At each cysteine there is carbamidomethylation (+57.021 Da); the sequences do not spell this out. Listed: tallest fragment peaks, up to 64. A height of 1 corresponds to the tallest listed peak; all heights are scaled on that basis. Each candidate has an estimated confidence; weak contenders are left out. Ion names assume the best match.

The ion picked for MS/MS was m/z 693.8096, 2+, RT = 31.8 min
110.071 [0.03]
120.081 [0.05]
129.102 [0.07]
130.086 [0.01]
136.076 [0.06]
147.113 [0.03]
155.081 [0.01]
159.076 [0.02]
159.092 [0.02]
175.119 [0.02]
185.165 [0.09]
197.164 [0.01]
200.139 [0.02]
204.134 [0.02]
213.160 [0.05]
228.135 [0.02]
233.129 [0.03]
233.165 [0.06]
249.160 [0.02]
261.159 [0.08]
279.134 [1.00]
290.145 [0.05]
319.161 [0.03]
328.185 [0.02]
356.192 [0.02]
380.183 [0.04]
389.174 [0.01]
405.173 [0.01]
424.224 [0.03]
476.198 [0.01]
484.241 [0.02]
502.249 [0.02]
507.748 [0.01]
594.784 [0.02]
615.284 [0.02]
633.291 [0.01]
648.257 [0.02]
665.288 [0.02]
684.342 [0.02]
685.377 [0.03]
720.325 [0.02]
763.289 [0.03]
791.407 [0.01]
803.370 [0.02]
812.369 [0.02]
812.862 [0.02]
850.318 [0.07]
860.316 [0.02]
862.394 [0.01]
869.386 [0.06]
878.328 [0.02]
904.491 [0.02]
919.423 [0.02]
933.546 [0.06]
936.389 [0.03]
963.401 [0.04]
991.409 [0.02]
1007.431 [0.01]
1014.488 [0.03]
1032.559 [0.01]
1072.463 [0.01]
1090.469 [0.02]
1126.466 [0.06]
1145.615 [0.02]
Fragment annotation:
279.13 → y2
380.18 → y3
213.16 → b2
328.19 → b3
502.25 → b5
633.29 → b6
720.33 → b7
936.39 → b9
1007.43 → b10
484.24 → b5-H2O
615.28 → b6-H2O
803.37 → b8-H2O
1090.47 → b11-H2O
185.17 → a2
136.08 → Y immonium
Best hit: LVDSSMSTDATPY
Certainty: 99%
PTMs: none; Chemical formula: C58H91N13O24S; Calculated monoisotopic mass: 1385.6021 Da; Intensity explained: 51%; Bonds covered: 8 of 12; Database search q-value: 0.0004; Cleavage: one end was not made by the enzyme; Residues whose order the peaks leave open: L1-V2, T8-D9, P12-Y13

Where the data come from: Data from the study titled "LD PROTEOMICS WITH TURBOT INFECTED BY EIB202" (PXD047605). Sample source (organism): Scophthalmus maximus. Recorded for this sample: material: liver lipid droplets; time: 48 hours post-injection; treatment: PBS injection (control). Protein cleavage by trypsin. Fragmentation by HCD; spectra measured on Q Exactive HF.